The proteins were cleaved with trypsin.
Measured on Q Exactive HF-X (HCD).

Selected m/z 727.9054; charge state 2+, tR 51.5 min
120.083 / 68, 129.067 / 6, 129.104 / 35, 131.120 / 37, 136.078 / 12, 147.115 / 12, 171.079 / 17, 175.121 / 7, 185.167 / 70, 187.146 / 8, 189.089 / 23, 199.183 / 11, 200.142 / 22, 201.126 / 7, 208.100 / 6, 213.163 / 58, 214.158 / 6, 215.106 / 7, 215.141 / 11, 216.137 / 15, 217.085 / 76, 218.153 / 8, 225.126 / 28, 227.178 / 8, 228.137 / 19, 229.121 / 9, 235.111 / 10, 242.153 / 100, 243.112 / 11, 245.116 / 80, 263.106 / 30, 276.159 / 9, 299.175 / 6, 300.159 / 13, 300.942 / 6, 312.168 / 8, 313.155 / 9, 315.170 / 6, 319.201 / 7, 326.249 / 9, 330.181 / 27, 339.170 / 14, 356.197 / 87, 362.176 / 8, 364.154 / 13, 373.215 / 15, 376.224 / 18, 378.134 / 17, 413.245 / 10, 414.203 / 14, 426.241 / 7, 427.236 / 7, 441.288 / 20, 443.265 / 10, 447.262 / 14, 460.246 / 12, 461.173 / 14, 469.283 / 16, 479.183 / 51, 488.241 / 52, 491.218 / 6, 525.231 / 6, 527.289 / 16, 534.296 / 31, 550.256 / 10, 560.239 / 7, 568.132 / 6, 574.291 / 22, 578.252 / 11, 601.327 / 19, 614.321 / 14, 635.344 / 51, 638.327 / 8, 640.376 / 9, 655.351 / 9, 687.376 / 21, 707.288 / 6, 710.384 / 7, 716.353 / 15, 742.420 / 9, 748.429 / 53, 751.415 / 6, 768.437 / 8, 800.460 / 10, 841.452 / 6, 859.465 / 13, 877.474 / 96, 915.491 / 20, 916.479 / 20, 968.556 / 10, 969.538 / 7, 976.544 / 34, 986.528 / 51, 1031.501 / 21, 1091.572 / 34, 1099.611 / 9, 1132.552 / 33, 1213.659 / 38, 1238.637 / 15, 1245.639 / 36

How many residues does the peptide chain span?
Residue count: 13.

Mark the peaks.
* 245.116 = y2 +PE
* 373.215 = y3 +K
* 460.246 = y4 +S
* 574.291 = y5 +N
* 687.376 = y6 +I
* 800.460 = y7 +I
* 915.491 = y8 +D
* 986.528 = y9 +A
* 1099.611 = y10 +I
* 1213.659 = y11 +N
* 242.153 = b2 +LQ
* 356.197 = b3 +N
* 469.283 = b4 +I
* 655.351 = b6 +AD
* 768.437 = b7 +I
* 225.126 = b2-NH3
* 339.170 = b3-NH3
* 638.327 = b6-NH3
* 751.415 = b7-NH3
* 214.158 = a2
* 441.288 = a4
* 299.175 = int. NIA
* 300.159 = int. IAD
* 312.168 = int. NSK-H2O
* 315.170 = int. INS
* 330.181 = int. NSK
* 413.245 = int. IADI
* 414.203 = int. NIAD
* 427.236 = int. QNIA
* 443.265 = int. INSK

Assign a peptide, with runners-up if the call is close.
  LQNIADIINSKPE [0.99]
Likely co-fragmented peptide: TDFDVELTSAGTAK (2+), giving y1 147.115, b2 217.085, y2 218.153, y3 319.201, b3 364.154, y4 376.224, y5 447.262, b4 479.183, y6 534.296, b5 578.252, y7 635.344, y8 748.429, y9 877.474, y10 976.544, y11 1091.572, y12 1238.637